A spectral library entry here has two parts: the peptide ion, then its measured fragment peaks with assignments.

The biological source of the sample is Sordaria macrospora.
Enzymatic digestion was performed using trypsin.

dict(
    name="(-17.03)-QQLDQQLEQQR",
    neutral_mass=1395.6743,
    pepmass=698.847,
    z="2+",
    mz_values=np.array([101.071, 110.071, 120.081, 129.066, 129.102, 130.086, 136.075, 147.112, 158.092, 171.112, 175.119, 185.164, 187.144, 198.109, 201.122, 203.102, 212.103, 229.117, 231.097, 240.097, 249.124, 257.124, 277.117, 283.140, 299.172, 301.824, 303.177, 313.150, 325.187, 339.167, 351.200, 353.181, 357.173, 366.178, 371.168, 384.188, 397.208, 431.234, 468.208, 469.276, 485.233, 497.273, 542.265, 560.280, 596.265, 673.364, 680.335, 724.319, 737.364, 783.393, 801.423, 836.424, 878.463, 900.422, 912.445, 929.472, 949.511, 1013.508, 1020.543, 1027.443, 1044.496, 1084.522, 1134.570, 1198.590]),
    intensity_values=np.array([6, 10, 27, 6, 38, 6, 12, 6, 8, 17, 29, 5, 26, 7, 5, 7, 22, 5, 7, 39, 12, 5, 6, 20, 5, 16, 19, 11, 7, 7, 6, 26, 8, 5, 16, 58, 28, 38, 25, 13, 5, 15, 9, 58, 10, 81, 6, 16, 46, 12, 47, 74, 5, 100, 14, 18, 34, 32, 20, 6, 20, 10, 8, 11]),
    ann=["Imm-Q", "", "", "", "", "", "", "", "y1-NH3+", "", "y1+", "", "", "", "", "", "a2+", "", "", "b2+", "", "", "", "", "", "", "y2+", "", "a3+", "", "", "b3+", "internal QLD", "", "", "", "", "y3+", "b4+", "", "internal QLDQ", "", "y4-H2O+", "y4+", "b5+", "y5+", "", "b6+", "", "", "y6+", "", "", "", "y7-NH3+", "y7+", "", "", "", "", "y8+", "", "", ""]
)
Chance of being right: 0.99

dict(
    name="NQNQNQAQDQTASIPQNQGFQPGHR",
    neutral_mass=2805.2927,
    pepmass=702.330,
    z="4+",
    mz_values=np.array([200.104, 209.056, 226.082, 226.118, 227.066, 242.112, 244.092, 260.124, 300.130, 301.791, 308.642, 312.176, 315.130, 323.097, 327.130, 340.124, 340.165, 354.141, 355.646, 357.148, 372.152, 374.179, 399.678, 466.253, 468.175, 485.209, 576.284, 582.227, 594.311, 599.254, 616.288, 672.309, 676.228, 693.251, 710.285, 727.313, 728.306, 741.383, 747.267, 764.294, 781.321, 783.338, 797.400, 798.399, 800.367, 909.382, 926.451, 991.508, 1023.470, 1040.505, 1091.497, 1168.544, 1230.565, 1248.573, 1265.616, 1267.612, 1378.688, 1465.717, 1536.750, 1637.808, 1748.849]),
    intensity_values=np.array([3, 1, 6, 5, 1, 2, 4, 1, 3, 1, 2, 1, 1, 1, 2, 1, 2, 2, 1, 2, 1, 1, 1, 21, 1, 18, 2, 1, 5, 3, 1, 1, 1, 1, 4, 11, 1, 3, 2, 3, 4, 2, 1, 16, 3, 2, 9, 3, 1, 15, 1, 4, 5, 10, 100, 2, 5, 2, 3, 2, 1]),
    ann=["internal QA", "", "b2-NH3+", "internal PQ", "", "internal TAS-H2O", "internal QD", "internal TAS", "internal NQG", "", "", "y2+", "internal AQD", "", "", "b3-NH3+", "", "", "", "b3+", "internal QDQ", "", "", "y4+", "b4-NH3+", "b4+", "", "b5-NH3+", "y5+", "b5+", "", "internal PQNQGF", "", "", "b6-NH3+", "b6+", "", "y6+", "", "", "b7-NH3+", "", "", "y7+", "", "b8-NH3+", "y8+", "", "y9-NH3+", "y9+", "", "y10+", "", "y11-NH3+", "y11+", "", "y12+", "y13+", "y14+", "y15+", "y16-NH3+"]
)
Chance of being right: 0.99

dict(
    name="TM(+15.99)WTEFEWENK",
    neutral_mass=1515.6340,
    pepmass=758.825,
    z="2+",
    mz_values=np.array([120.082, 124.039, 129.102, 130.065, 130.086, 136.076, 147.113, 150.055, 157.097, 159.092, 167.081, 168.066, 185.092, 188.038, 205.065, 214.053, 226.119, 231.080, 244.129, 249.090, 261.156, 270.122, 277.118, 288.133, 298.117, 301.118, 306.125, 316.128, 334.121, 371.171, 372.188, 390.198, 399.165, 417.166, 435.171, 463.198, 507.208, 518.207, 536.218, 559.254, 564.250, 576.278, 592.240, 647.251, 665.281, 675.267, 687.309, 693.282, 705.320, 726.827, 804.320, 822.318, 835.355, 852.389, 963.411, 981.432, 990.383, 1008.398, 1064.466, 1065.441, 1082.480, 1250.557, 1251.509, 1268.557]),
    intensity_values=np.array([2, 8, 17, 11, 5, 5, 7, 26, 28, 25, 7, 12, 19, 9, 8, 73, 8, 5, 6, 93, 32, 3, 6, 5, 2, 31, 3, 7, 6, 7, 16, 11, 3, 6, 12, 4, 4, 6, 3, 2, 2, 39, 3, 3, 2, 4, 3, 7, 16, 5, 2, 3, 2, 37, 7, 25, 3, 5, 6, 3, 60, 11, 6, 100]),
    ann=["Imm-F", "", "y1-H2O+", "", "y1-NH3+", "", "y1+", "", "", "Imm-W", "", "", "b2-CH4SO+", "", "", "", "", "b2-H2O+", "y2-NH3+", "b2+", "y2+", "internal WT-H2O", "internal EF", "internal WT", "internal EW-H2O", "", "internal M(+15.99)W-CO", "internal EW", "internal M(+15.99)W", "b3-CH4SO+", "y3-H2O+", "y3+", "", "", "b3+", "internal FEW", "internal TEFE", "b4-H2O+", "b4+", "y4-NH3+", "", "y4+", "internal EFEW", "b5-H2O+", "", "", "y5-H2O+", "", "y5+", "precursor-CH4SO++", "", "", "y6-NH3+", "y6+", "", "y7+", "", "", "y8-H2O+", "", "y8+", "y9-H2O+", "", "y9+"]
)
Chance of being right: 0.99